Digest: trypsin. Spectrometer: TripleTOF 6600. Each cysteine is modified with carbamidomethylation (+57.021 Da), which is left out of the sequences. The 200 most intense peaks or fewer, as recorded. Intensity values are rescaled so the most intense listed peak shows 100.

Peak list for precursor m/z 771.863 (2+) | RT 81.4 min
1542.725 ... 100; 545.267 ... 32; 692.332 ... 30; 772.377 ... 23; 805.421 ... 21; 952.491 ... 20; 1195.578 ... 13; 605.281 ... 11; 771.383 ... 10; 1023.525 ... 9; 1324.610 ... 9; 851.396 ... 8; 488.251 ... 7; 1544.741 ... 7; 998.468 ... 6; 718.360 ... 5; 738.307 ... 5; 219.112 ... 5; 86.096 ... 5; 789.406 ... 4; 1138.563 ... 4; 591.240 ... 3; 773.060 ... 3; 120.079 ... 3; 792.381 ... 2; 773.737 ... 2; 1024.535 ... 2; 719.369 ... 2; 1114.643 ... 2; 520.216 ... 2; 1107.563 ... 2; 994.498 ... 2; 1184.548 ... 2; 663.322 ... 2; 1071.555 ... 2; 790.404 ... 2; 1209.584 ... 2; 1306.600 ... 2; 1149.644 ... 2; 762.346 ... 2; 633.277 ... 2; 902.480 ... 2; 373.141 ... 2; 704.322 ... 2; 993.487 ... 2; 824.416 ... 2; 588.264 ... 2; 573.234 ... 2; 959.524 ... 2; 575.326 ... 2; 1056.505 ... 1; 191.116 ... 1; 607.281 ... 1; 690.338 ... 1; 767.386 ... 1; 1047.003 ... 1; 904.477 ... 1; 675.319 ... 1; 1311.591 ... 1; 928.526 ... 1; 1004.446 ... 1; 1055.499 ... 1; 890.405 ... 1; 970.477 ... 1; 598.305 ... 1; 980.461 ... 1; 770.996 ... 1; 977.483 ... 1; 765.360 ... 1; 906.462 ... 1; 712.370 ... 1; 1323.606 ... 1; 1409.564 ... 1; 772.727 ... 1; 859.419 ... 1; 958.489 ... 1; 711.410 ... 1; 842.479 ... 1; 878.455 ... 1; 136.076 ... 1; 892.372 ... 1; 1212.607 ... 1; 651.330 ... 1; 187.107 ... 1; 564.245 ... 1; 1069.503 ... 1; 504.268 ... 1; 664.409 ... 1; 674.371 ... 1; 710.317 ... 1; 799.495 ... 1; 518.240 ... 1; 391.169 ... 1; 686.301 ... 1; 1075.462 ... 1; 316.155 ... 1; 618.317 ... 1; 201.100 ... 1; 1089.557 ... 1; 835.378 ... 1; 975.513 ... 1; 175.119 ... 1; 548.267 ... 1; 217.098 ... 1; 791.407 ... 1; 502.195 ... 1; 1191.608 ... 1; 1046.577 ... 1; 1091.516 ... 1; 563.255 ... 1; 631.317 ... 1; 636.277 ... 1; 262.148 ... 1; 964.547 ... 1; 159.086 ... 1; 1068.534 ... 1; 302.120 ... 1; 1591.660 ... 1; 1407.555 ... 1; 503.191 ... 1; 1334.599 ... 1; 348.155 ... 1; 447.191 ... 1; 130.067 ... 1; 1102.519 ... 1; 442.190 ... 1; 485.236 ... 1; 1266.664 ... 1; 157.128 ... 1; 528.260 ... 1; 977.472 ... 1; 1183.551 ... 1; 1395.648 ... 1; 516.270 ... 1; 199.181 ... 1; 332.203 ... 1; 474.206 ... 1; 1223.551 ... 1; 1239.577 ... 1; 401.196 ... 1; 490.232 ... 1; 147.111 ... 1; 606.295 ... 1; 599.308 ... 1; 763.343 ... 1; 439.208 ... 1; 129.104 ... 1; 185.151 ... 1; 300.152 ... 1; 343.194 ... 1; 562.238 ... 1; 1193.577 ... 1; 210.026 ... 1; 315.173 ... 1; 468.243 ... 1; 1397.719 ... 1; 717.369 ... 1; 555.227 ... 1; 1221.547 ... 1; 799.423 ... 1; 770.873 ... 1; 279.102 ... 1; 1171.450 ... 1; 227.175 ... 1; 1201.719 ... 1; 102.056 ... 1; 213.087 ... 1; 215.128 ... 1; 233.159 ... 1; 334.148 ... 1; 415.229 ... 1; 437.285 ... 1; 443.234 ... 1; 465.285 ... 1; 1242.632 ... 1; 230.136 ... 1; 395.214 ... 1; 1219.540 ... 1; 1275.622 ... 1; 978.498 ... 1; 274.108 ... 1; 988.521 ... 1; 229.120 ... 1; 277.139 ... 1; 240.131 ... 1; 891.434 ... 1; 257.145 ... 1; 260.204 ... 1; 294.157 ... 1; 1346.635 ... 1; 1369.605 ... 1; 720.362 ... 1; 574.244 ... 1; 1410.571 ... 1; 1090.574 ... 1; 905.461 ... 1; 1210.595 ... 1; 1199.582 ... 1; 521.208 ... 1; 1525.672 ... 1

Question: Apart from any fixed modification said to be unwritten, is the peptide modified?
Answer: No reportable modification.

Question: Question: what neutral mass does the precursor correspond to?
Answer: The calculation (m/z − 1.00728) × 2 returns 1541.711 Da.

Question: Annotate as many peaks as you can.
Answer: y1 (175.12) | y2 (262.15) | y4 (488.25) | y5 (545.27) | y6 (692.33) | y7 (805.42) | y8 (952.49) | y9 (1023.53) | y10 (1138.56) | y11 (1195.58) | y12 (1324.61) | y13 (1395.65) | b2 (219.11) | b3 (348.16) | b6 (591.24) | b7 (738.31) | b8 (851.40) | b9 (998.47) | b10 (1055.50) | y6-NH3 (675.32) | y8-NH3^2+ (468.24) | y12-H2O (1306.60) | b2-H2O (201.10) | b5-H2O (502.20) | b6-H2O (573.23) | b9-H2O (980.46) | a2 (191.12) | a7 (710.32) | precursor (1542.73) | imm(L/I) (86.10) | imm(E) (102.06) | imm(F) (120.08) | y9 13C (1024.54) | b10 13C (1056.51)

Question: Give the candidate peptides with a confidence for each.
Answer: {"FAEGDAFLFGPESR": "99%"}
Further peaks fit a co-eluting peptide: SDIMADGPSTDMGELALGQNMR (3+, m/z 770.35): b4 (447.19) | y5 (605.28) | y7 (789.41) | b16 (1591.66)